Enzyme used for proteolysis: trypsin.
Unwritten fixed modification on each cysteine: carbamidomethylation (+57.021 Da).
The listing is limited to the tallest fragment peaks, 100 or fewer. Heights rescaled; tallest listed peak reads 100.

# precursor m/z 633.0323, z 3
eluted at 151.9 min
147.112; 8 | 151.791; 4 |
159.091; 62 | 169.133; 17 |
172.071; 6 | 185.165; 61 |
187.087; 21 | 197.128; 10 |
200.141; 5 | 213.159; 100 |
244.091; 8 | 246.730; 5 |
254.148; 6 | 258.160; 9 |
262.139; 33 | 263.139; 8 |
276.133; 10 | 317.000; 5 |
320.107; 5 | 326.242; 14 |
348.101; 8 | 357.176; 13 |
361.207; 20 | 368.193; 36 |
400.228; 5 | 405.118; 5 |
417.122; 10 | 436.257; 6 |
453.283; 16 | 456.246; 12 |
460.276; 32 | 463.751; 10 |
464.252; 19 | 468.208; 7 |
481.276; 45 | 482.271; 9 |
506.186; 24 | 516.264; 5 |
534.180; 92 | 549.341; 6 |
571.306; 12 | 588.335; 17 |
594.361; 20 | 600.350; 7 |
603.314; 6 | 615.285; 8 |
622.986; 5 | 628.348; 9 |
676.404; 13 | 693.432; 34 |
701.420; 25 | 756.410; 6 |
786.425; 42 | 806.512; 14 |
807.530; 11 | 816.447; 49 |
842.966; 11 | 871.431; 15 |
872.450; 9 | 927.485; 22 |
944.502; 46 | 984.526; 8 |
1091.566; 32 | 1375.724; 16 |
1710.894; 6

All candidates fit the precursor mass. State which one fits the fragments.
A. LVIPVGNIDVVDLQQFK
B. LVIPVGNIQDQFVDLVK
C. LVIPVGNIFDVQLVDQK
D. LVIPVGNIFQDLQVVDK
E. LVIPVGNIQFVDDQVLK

D = LVIPVGNIFQDLQVVDK. The counts of b and y ions that match are 9 for A, 9 for B, 10 for C, 16 for D and 10 for E.

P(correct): 99%
Fragment ions: 147.11: y1, 169.13: int PV-CO, 172.07: int GN, 185.17: a2, 197.13: int PV, 213.16: b2, 244.09: int QD, 254.15: int PVG, 262.14: y2, 276.13: int FQ, 326.24: b3, 357.18: int QDL, 361.21: y3, 368.19: int PVGN, 456.25: int DLQV, 460.28: y4, 463.75: y8-H2O(2+), 481.28: int PVGNI, 571.31: y5-NH3, 588.34: y5, 628.35: int PVGNIF, 676.40: b7-NH3, 693.43: b7, 701.42: y6, 786.43: y14(2+), 806.51: b8, 816.45: y7, 842.97: y15(2+), 927.49: y8-NH3, 944.50: y8, 1091.57: y9, 1375.72: y12